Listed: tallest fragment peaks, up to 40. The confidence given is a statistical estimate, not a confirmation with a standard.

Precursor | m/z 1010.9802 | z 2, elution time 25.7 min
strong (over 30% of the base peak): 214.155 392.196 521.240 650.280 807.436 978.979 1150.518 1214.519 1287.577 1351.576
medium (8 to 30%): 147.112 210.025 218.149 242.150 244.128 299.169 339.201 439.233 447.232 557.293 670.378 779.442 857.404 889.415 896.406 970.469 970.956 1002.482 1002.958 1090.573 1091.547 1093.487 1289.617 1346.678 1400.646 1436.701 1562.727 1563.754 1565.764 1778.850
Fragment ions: 147.112 y1; 218.149 y2; 244.128 b2; 339.201 b3-H2O; 392.196 y3; 521.240 y4; 557.293 b5; 650.280 y5; 670.378 b6; 779.442 a7; 807.436 b7; 889.415 y15²⁺; 896.406 y7; 978.979 precursor-CH4SO²⁺; 1150.518 y10-CH4SO; 1214.519 y10; 1287.577 y11-CH4SO; 1351.576 y11; 1565.764 b14-CH4SO
Best hit: DKLAELHGNM(+15.99)FVEEC(+71.04)AK, highly likely, 90%
Elemental formula: C86H137N23O29S2
Calculated mass: 2019.9394 Da
Precursor error: +3.2 ppm
Explained intensity: 57%
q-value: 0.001
Protein match: NAD-dependent protein deacylase sirtuin-6 (SIRT6, Q8N6T7)
Position in protein: 127-143
Species: Homo sapiens
Stretches of unproven order: D1-K2, L3-E5, G8-M10, F11-V12

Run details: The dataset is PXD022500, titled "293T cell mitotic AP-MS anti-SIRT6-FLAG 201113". Sample species: Homo sapiens. Cleavage enzyme: trypsin. Instrument: Q Exactive HF (fragmentation by HCD).